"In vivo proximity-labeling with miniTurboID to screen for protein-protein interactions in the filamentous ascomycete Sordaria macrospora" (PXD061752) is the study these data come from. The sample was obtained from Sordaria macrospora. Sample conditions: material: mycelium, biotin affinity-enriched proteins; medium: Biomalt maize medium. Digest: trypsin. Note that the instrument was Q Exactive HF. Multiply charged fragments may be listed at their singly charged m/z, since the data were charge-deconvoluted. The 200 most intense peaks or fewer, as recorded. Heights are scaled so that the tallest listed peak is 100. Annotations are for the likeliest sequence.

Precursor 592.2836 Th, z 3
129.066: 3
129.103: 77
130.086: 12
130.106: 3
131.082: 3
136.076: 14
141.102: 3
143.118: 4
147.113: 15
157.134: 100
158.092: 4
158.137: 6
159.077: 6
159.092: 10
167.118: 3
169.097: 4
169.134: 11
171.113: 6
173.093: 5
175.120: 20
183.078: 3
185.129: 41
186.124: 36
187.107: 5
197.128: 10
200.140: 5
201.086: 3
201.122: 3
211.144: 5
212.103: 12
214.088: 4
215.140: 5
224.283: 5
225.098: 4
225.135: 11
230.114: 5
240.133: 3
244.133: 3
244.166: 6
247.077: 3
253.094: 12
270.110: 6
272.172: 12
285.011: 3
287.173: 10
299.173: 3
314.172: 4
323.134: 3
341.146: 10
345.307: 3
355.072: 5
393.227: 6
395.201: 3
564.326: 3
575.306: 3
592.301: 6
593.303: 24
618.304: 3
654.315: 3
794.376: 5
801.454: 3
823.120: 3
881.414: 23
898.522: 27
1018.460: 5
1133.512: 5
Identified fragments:
- 157.134: a2
- 158.092: y1-NH3
- 158.137: a2+i
- 167.118: b2-H2O
- 175.120: y1
- 185.129: b2
- 212.103: ASA-H2O internal
- 230.114: ASA internal
- 314.172: b3
- 393.227: y3
- 575.306: y5-H2O
- 794.376: y7
- 881.414: y8
- 1018.460: y9
- 1133.512: y10
Top candidate: ALEASAVDHSSNAEAFR
Certainty: 0.99
Modifications: none; Monoisotopic mass: 1773.8282 Da; Precursor error: +0.4 ppm; Explained intensity: 36%; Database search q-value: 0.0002; Taxon: Sordaria macrospora; Observed mass: 1773.829 Da